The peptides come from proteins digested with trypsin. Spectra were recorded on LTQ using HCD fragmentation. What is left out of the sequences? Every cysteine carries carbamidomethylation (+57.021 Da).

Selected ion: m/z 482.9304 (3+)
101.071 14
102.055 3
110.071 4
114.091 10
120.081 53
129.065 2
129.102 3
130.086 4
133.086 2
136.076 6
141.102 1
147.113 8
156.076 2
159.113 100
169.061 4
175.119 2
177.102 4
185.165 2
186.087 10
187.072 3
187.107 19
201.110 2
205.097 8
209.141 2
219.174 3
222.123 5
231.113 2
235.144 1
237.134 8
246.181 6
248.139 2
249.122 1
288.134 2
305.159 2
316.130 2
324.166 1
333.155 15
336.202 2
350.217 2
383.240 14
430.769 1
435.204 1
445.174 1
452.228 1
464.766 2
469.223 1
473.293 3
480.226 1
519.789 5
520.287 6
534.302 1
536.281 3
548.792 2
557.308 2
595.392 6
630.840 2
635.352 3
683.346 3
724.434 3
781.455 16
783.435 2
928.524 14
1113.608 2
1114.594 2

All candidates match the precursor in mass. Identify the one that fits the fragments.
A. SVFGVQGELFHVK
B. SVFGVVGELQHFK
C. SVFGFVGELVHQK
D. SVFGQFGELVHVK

D, peptide SVFGQFGELVHVK.

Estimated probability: 99%
Ion assignments: 159.11 = a2, 120.08 = imm(F), 187.11 = b2, 781.46 = y7, 333.16 = internal FGQ, 383.24 = y3, 101.07 = imm(Q), 928.52 = y8, 186.09 = internal GQ, 147.11 = y1, 205.10 = internal FG, 237.13 = internal VH, 595.39 = y5, 520.29 = y9-NH3++, 246.18 = y2, 519.79 = y9-H2O++, 110.07 = imm(H), 130.09 = y1-NH3, 169.06 = internal GE-H2O, 177.10 = internal FG-CO, 129.10 = y1-H2O, 724.43 = y6, 187.07 = internal GE, 102.06 = imm(E), 350.22 = internal LVH, 1113.61 = y10, 557.31 = y10++, 630.84 = y11++, 464.77 = y8++, 209.14 = internal VH-CO, 548.79 = y10-NH3++, 336.20 = internal VHV, 480.23 = internal FGQF